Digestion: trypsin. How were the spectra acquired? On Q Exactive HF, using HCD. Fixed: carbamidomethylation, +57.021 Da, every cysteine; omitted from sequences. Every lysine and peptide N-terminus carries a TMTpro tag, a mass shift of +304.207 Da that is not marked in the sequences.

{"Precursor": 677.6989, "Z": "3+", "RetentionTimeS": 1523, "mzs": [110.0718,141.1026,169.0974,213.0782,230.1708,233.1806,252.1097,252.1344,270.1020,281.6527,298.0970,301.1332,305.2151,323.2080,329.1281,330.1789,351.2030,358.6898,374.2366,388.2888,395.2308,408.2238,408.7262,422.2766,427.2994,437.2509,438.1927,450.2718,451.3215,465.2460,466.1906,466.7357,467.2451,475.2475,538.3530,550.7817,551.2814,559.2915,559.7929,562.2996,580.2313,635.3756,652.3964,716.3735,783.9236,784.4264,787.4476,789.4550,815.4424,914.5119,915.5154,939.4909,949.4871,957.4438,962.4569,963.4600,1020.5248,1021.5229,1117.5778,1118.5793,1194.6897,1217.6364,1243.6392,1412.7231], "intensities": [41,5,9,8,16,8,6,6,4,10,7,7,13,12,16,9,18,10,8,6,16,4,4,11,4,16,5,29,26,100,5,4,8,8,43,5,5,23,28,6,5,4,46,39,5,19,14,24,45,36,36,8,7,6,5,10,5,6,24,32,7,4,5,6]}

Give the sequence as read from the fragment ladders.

The precursor ion at m/z 677.6989 carries charge 3+, so its neutral mass is 2030.075 Da.

Start at 19.018 (water plus a proton) and follow the y series from the C-terminus:
y1 451.3215: +432.3037 = K(+304.21)
y2 538.3530: +87.0315 = S
y3 652.3964: +114.0434 = N
y4 789.4550: +137.0586 = H
y5 949.4871: +160.0321 = C(+57.02)
y6 1020.5248: +71.0377 = A
y7 1117.5778: +97.0530 = P
Last y ion to MH+: 913.50 = an unassigned stretch

b ions read from the N-terminal end; the starting point is a proton (1.007):
b1 465.2460: +464.2387 = C(+57.02) with the terminal +304.21
b2 562.2996: +97.0536 = P
b4 716.3735: +154.0739 = a gap (could be G + P, in either order)
b5 815.4424: +99.0689 = V
b6 914.5119: +99.0695 = V

Result: CP<154.0739>VVPACHNSK, incomplete where a mass is shown.

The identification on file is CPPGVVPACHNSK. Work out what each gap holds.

The gap of 154.0739 is PG, calculated 154.074.
Its calculated mass is 2030.069 Da, and the precursor gives 2030.075.

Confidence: 0.99
What each peak is: 465.2460 is b1, 652.3964 is y3, 815.4424 is b5, 538.3530 is y2, 110.0718 is immonium H, 716.3735 is b4, 915.5154 is b6 M+1, 914.5119 is b6, 1118.5793 is y7 M+1, 450.2718 is internal-PPGVV, 559.7929 is y7++ M+1, 451.3215 is y1, 1117.5778 is y7, 789.4550 is y4, 559.2915 is y7++, 351.2030 is internal-PPGV, 437.2509 is a1, 395.2308 is y4++, 329.1281 is internal-PAC, 787.4476 is a5, 305.2151 is whole tag, 169.0974 is internal-PA, 475.2475 is y5++, 949.4871 is y5, 298.0970 is internal-CH, 562.2996 is b2, 252.1097 is internal-HN, 1021.5229 is y6 M+1, 252.1344 is internal-PPG, 141.1026 is internal-PA-CO, 551.2814 is y7-NH3++ M+1, 466.1906 is internal-PACH, 783.9236 is y12++, 1020.5248 is y6, 580.2313 is internal-PACHN, 550.7817 is y7-NH3++, 466.7357 is y5-NH3++, 270.1020 is internal-CH-CO, 635.3756 is y3-NH3